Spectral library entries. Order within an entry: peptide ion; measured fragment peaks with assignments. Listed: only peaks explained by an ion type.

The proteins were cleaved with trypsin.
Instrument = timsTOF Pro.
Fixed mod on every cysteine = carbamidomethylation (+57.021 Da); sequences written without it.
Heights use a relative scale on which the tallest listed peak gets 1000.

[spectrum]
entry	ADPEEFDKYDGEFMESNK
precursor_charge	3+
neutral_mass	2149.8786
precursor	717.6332
227.103,31 [internal PE]
356.142,34 [internal PEE]
459.221,34 [y(4)-H2O]
477.227,84 [y(4)]
605.745,31 [b(10)++]
608.268,184 [y(5)]
610.260,45 [y(10)++]
618.241,94 [internal PEEFD]
674.296,70 [y(11)++]
755.336,89 [y(6)]
805.342,119 [y(13)++]
869.867,49 [y(14)++]
941.396,145 [y(8)]
973.898,44 [y(16)-H2O++]
982.914,129 [y(16)++]
1056.434,67 [y(9)]
1219.484,115 [y(10)]
1592.669,60 [y(13)-NH3]
1721.716,123 [y(14)-NH3]
1849.728,79 [y(15)-H2O]
1867.770,203 [y(15)]
1964.820,1000 [y(16)]
ID confidence: firm, 99%

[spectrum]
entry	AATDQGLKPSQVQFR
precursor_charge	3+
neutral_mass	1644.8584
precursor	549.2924
301.112,83 [internal DQG]
526.221,36 [b(6)-H2O]
635.354,47 [y(11)-H2O++]
639.312,32 [b(7)-H2O]
644.362,33 [y(11)++]
660.345,33 [y(5)-NH3]
677.369,65 [y(5)]
701.871,148 [y(12)++]
743.388,61 [y(13)-H2O++]
764.404,143 [y(6)]
844.430,122 [y(7)-NH3]
861.453,1000 [y(7)]
989.546,161 [y(8)]
1102.636,33 [y(9)]
1503.787,197 [y(13)]
ID confidence: firm, 99%

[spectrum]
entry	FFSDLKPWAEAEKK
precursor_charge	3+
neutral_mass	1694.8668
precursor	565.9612
267.145,216 [a(2)]
275.206,34 [y(2)]
332.124,137 [internal FSD-H2O]
350.133,47 [internal FSD]
355.173,125 [internal PWA]
404.250,65 [y(3)]
475.285,183 [y(4)]
484.217,213 [internal PWAE]
555.258,138 [internal PWAEA]
604.326,100 [y(5)]
675.366,258 [y(6)]
684.295,128 [internal PWAEAE]
701.374,104 [y(12)++]
861.443,143 [y(7)]
940.485,78 [y(8)-H2O]
958.495,1000 [y(8)]
1074.526,30 [b(9)-H2O]
1086.592,33 [y(9)]
1087.592,43 [y(9) 13C]
ID confidence: firm, 99%